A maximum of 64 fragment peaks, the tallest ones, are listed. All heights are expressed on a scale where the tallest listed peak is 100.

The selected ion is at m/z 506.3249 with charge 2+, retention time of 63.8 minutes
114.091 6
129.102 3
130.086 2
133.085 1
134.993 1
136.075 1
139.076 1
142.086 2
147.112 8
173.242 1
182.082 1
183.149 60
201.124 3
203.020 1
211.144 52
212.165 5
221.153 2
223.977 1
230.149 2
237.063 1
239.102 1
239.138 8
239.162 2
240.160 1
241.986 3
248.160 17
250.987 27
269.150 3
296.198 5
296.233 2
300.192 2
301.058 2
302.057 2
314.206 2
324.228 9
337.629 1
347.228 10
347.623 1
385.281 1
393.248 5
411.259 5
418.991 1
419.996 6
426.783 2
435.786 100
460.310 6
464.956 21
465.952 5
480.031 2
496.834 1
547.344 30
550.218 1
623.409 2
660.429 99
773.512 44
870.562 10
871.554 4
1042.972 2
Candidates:
  [+42.0106]-VPLISIVTK [high]
Mods: acetylation on the N-terminus
Bond coverage: 8 of 8
Protein: Cytochrome P450 2U1 (CYP2U1, Q7Z449)
Residues: 153-161
Taxon: Homo sapiens
Fragment matches:
m/z 114.091: a1
m/z 129.102: y1-H2O
m/z 130.086: y1-NH3
m/z 142.086: b1
m/z 147.112: y1
m/z 201.124: internal-IS
m/z 211.144: a2
m/z 230.149: y2-H2O
m/z 239.138: b2
m/z 248.160: y2
m/z 296.198: internal-LIS-H2O
m/z 300.192: internal-SIV
m/z 314.206: internal-LIS
m/z 324.228: a3
m/z 347.228: y3
m/z 411.259: internal-PLIS
m/z 426.783: y8-H2O²⁺
m/z 435.786: y8²⁺
m/z 460.310: y4
m/z 547.344: y5
m/z 623.409: internal-PLISIV
m/z 660.429: y6
m/z 773.512: y7
m/z 870.562: y8

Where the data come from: Sample origin: Homo sapiens. Proteolysis was carried out with trypsin. Fragmentation: HCD.